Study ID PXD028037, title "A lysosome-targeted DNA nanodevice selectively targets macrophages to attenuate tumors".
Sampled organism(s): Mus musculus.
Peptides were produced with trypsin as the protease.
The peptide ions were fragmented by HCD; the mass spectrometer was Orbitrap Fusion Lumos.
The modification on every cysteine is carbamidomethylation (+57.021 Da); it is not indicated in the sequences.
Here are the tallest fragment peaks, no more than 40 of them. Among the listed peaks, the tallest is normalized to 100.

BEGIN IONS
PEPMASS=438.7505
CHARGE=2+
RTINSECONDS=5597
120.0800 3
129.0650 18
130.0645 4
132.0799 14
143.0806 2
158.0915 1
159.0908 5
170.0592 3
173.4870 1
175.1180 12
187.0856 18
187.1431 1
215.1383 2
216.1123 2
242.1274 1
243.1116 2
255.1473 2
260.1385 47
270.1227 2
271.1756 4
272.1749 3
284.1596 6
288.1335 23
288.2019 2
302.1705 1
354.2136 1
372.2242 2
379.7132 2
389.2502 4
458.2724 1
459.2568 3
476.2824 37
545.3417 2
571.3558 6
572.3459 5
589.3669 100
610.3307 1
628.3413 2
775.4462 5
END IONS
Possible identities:
1. TWLSTIR (prob. 0.99)
Mods: none
Formula: C40H65N11O11
Precursor error: -0.1 ppm
Explained intensity: 78%
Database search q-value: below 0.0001
From protein: Tapasin (Tapbp, Q9R233)
Location: 350-356
Species: Mus musculus
Residues the ladder does not order: none
Peak annotations: [(175.1180, "y1"), (288.2019, "y2"), (389.2502, "y3"), (476.2824, "y4"), (589.3669, "y5"), (775.4462, "y6"), (288.1335, "b2"), (158.0915, "y1-NH3"), (271.1756, "y2-NH3"), (372.2242, "y3-NH3"), (458.2724, "y4-H2O"), (459.2568, "y4-NH3"), (571.3558, "y5-H2O"), (572.3459, "y5-NH3"), (379.7132, "y6-NH3^2+"), (270.1227, "b2-H2O"), (260.1385, "a2"), (187.1431, "int TI-CO"), (215.1383, "int TI"), (284.1596, "int LST-H2O"), (302.1705, "int LST"), (159.0908, "Imm-W")]